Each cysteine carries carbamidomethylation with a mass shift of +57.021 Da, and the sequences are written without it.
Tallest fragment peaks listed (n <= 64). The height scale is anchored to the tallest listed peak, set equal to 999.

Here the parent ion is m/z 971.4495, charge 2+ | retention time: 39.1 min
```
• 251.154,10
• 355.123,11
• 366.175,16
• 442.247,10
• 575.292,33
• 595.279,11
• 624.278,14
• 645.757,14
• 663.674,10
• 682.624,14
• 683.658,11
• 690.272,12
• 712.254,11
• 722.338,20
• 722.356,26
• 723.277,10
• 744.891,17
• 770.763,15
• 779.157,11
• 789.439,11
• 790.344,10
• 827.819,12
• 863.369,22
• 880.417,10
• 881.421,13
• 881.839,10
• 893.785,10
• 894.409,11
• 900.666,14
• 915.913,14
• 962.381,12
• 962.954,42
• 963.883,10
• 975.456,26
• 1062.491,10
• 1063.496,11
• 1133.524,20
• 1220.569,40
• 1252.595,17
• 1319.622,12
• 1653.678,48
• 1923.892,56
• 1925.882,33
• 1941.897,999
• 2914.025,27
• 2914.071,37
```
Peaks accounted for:
  1941.897 precursor
  962.954 precursor-17^2+
  1220.569 y(11)
  575.292 y(5)
  722.356 b(6)
  975.456 y(8)
  1133.524 y(10)
  1252.595 b(11)
  366.175 b(3)
  1319.622 y(12)
  1063.496 y(9) isotope
  251.154 b(2)
  880.417 b(8)
  1062.491 y(9)
Possible sequences:
1) IHDQEVSASWVDATNNR (probable, 90%)
Precursor mass error: -6.8 ppm
Order not shown by the fragments: I1-H2, Q4-E5, W10-V11, A13-R17

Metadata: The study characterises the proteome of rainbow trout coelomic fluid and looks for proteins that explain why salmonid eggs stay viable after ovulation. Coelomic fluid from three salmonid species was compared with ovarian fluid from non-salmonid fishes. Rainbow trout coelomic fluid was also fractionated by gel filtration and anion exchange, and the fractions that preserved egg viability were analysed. Digestion: trypsin. What were the spectra measured on? timsTOF Pro.